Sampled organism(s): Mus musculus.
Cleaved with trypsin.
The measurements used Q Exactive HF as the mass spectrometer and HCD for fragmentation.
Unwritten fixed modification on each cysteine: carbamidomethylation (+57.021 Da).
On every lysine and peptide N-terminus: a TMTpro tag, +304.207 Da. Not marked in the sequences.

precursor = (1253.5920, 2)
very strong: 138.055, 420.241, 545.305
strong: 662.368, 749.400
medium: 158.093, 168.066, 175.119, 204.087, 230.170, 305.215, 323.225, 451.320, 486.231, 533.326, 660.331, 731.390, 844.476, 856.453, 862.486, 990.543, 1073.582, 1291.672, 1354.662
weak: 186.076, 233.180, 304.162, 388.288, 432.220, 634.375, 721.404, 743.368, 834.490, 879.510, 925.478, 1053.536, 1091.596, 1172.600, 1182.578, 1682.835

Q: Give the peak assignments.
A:
* 158.093 = y(1)-NH3
* 175.119 = y(1)
* 304.162 = y(2)
* 305.215 = whole tag
* 420.241 = b(1)
* 432.220 = y(3)
* 533.326 = b(2)
* 545.305 = y(4)
* 634.375 = a(3)
* 660.331 = y(5)
* 662.368 = b(3)
* 721.404 = a(4)
* 731.390 = b(4)-H2O
* 743.368 = y(6)-CH4SO
* 749.400 = b(4)
* 834.490 = a(5)
* 844.476 = b(5)-H2O
* 856.453 = y(7)-CH4SO
* 862.486 = b(5)
* 990.543 = b(6)
* 1073.582 = b(7)-H2O
* 1091.596 = b(7)
* 1291.672 = b(9)

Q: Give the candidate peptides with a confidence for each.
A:
* DLESLQTAEQS(+79.97)LM(+15.99)DLQER 0.99

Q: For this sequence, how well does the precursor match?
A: Computed m/z 1253.5888, giving +2.5 ppm error.